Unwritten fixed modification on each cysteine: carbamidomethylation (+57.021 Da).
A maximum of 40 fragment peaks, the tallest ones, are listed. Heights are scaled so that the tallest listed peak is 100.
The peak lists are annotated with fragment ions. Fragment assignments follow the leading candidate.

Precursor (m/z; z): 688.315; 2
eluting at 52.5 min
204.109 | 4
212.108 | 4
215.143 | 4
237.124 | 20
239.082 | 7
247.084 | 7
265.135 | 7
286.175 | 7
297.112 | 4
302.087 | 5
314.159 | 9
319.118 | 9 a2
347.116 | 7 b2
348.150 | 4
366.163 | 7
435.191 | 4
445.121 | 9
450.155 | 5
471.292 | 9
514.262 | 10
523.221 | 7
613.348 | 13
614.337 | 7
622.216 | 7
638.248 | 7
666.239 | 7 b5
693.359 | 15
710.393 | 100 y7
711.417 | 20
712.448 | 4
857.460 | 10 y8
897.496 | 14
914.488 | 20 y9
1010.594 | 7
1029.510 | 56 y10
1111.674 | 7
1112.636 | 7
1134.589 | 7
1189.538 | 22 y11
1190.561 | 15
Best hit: WCDGFPVANGPR, firm
Mods: only the fixed ones
Calculated mass: 1374.6139 Da
Backbone bonds with an ion: 5 of 11
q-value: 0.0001
Precursor neutral mass: 1374.615 Da
Order not fixed by the main ion series: P6-R12

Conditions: Species of origin: Oncorhynchus mykiss. Conditions of this sample: material: posterior intestinal mucosa; treatment: mock exposure (sterile tryptic soya broth); time: 3 days post exposure; extract: FASP tryptic digest. Enzyme used for proteolysis: trypsin. The experiment used TripleTOF 5600 as its mass spectrometer.